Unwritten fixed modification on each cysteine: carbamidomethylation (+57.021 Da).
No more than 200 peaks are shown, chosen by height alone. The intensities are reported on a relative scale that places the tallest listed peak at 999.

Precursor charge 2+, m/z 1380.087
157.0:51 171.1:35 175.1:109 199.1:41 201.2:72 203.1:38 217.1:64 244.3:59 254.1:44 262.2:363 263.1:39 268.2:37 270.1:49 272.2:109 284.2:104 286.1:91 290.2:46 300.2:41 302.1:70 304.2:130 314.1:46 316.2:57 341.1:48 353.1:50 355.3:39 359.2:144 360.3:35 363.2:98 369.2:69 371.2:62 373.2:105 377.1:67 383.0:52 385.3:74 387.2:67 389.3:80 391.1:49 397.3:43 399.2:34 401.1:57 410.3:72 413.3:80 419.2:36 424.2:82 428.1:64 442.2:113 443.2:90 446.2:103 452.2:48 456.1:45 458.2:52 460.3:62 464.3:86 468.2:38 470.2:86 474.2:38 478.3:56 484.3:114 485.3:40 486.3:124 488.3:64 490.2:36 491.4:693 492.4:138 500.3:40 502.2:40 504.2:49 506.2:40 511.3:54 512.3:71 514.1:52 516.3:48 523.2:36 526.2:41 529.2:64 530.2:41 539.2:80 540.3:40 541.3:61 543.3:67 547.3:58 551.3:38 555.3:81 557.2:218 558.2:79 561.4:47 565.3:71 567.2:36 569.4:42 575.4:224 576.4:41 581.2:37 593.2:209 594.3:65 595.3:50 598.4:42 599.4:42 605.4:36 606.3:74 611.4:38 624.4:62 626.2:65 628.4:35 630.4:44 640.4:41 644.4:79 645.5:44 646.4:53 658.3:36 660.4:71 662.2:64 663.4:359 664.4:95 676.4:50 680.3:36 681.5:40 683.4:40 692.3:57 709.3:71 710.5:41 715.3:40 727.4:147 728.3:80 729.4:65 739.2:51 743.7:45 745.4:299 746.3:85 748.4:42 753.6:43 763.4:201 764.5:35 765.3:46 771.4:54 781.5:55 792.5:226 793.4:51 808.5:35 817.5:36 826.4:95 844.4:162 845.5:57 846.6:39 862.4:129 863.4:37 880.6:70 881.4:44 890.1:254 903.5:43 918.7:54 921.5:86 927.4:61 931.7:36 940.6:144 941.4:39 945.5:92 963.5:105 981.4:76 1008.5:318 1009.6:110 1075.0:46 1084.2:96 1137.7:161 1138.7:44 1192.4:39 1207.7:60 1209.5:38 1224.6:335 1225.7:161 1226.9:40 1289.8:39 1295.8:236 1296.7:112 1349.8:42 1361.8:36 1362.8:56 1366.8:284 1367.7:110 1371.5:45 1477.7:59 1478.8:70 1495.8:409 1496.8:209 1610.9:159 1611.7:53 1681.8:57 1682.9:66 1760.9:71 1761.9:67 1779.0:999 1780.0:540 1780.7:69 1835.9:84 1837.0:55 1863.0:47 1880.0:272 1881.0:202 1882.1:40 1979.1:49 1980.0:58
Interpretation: DSSSSESTVTPADEAASESEEGDKTSR
Est. probability: 99%
PTMs: none
Intensity explained: 55%
Bonds covered: 23 of 26
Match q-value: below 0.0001
Protein's organism: Toxoplasma gondii
Explained peaks: 363.2 y3, 491.4 y4, 606.3 y5, 663.4 y6, 792.5 y7, 921.5 y8, 1008.5 y9, 1137.7 y10, 1224.6 y11, 1295.8 y12, 1366.8 y13, 1495.8 y14, 1610.9 y15, 1681.8 y16, 1779.0 y17, 890.1 y17++, 1880.0 y18, 940.6 y18++, 1979.1 y19, 1084.2 y21++, 203.1 b2, 290.2 b3, 377.1 b4, 464.3 b5, 593.2 b6, 680.3 b7, 781.5 b8, 880.6 b9, 981.4 b10, 244.3 y2-H2O, 646.4 y6-NH3, 903.5 y8-H2O, 1477.7 y14-H2O, 1478.8 y14-NH3, 1760.9 y17-H2O, 272.2 b3-H2O, 359.2 b4-H2O, 446.2 b5-H2O, 575.4 b6-H2O, 763.4 b8-H2O, 862.4 b9-H2O, 963.5 b10-H2O, 565.3 a6, 175.1 y1 or a2, 262.2 y2 or a3, 360.3 b4-H2O 13C, 492.4 y4 13C, 576.4 b6-H2O 13C, 594.3 b6 13C, 664.4 y6 13C, 764.5 b8-H2O 13C, 793.4 y7 13C, 863.4 b9-H2O 13C, 881.4 b9 13C, 1009.6 y9 13C, 1138.7 y10 13C, 1225.7 y11 13C, 1296.7 y12 13C, 1367.7 y13 13C, 1496.8 y14 13C, 1611.7 y15 13C, 1682.9 y16 13C, 1780.0 y17 13C, 1881.0 y18 13C, 1980.0 y19 13C

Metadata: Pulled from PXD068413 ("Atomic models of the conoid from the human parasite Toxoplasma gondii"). Sample: Toxoplasma gondii. The proteins were cleaved with trypsin. The measurements were made on Orbitrap Eclipse. Fragments were measured at unit resolution, so match them within 0.5 m/z.